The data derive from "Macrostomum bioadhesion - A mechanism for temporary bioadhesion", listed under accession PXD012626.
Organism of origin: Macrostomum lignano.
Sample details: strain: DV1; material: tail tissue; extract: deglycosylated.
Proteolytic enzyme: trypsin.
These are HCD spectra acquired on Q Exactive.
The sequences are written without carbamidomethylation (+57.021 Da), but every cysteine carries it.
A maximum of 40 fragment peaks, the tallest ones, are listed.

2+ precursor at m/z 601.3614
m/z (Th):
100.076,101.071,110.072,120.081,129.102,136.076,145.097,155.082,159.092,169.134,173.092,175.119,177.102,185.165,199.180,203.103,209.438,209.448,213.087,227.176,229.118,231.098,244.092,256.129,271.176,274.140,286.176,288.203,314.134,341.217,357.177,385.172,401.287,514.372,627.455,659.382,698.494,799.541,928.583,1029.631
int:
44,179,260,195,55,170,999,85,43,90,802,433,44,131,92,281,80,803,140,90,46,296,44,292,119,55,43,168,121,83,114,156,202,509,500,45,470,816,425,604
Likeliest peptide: TATETAILLLR - secure, 99%
Modifications: none; Calculated mass: 1200.7078 Da; Precursor mass error: +0.4 ppm; Share of listed intensity explained: 75%; Cleavages seen: 9 of 10; Precursor neutral mass: 1200.708 Da; Order not shown by the fragments: T1-A2
Annotation:
175.119: y(1)
288.203: y(2)
401.287: y(3)
514.372: y(4)
627.455: y(5)
698.494: y(6)
799.541: y(7)
928.583: y(8)
1029.631: y(9)
173.092: b(2)
274.140: b(3)
271.176: y(2)-17
155.082: b(2)-18
256.129: b(3)-18
385.172: b(4)-18
145.097: a(2)
199.180: int. IL-28
203.103: int. TE-28
213.087: int. TE-18
227.176: int. IL
231.098: int. TE
286.176: int. TAI